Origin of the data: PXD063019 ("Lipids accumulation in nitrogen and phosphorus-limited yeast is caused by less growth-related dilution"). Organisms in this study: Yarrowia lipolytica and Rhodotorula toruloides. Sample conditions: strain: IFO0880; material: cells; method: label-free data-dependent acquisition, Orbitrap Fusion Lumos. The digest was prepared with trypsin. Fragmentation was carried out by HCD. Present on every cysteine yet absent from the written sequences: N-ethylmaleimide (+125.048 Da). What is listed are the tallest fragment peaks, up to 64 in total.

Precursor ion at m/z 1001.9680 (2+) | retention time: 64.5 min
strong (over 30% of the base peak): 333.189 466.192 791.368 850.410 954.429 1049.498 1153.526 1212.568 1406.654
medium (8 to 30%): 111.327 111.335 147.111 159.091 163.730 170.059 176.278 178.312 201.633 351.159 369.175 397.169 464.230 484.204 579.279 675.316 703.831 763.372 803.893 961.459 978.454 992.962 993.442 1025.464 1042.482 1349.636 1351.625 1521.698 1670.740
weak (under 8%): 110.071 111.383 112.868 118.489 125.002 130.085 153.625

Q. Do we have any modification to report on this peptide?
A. Yes, cyclisation to pyroglutamate on the N-terminus.

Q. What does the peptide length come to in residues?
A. Residue count: 18.

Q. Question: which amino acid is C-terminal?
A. Lysine, i.e. K.

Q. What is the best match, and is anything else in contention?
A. (pyro)-QGEVSLGHYAQPTSTMWK, 99%

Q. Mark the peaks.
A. y_1 at 147.111, y_2 at 333.189, y_3 at 464.230, y_7 at 850.410, y_8 at 978.454, y_9 at 1049.498, y_10 at 1212.568, y_11 at 1349.636, y_11++ at 675.316, y_12 at 1406.654, y_12++ at 703.831, y_14++ at 803.893, b_4 at 397.169, b_5 at 484.204, b_8 at 791.368, b_9 at 954.429, b_10 at 1025.464, b_11 at 1153.526, b_13 at 1351.625, b_16 at 1670.740, y_1-NH3 at 130.085, y_8-NH3 at 961.459, b_5-H2O at 466.192, b_6-H2O at 579.279, b_15-H2O at 1521.698, a_4 at 369.175, a_8 at 763.372, prec-H2O++ at 992.962, prec-NH3++ at 993.442, imm H at 110.071, imm W at 159.091

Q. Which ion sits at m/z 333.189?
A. The peak at m/z 333.189 is the ion y_2, which here means the last 2 residues (WK), charge 1+.

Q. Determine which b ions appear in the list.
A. b4, b5, b8, b9, b10, b11, b13 and b16.

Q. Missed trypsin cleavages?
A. There are none.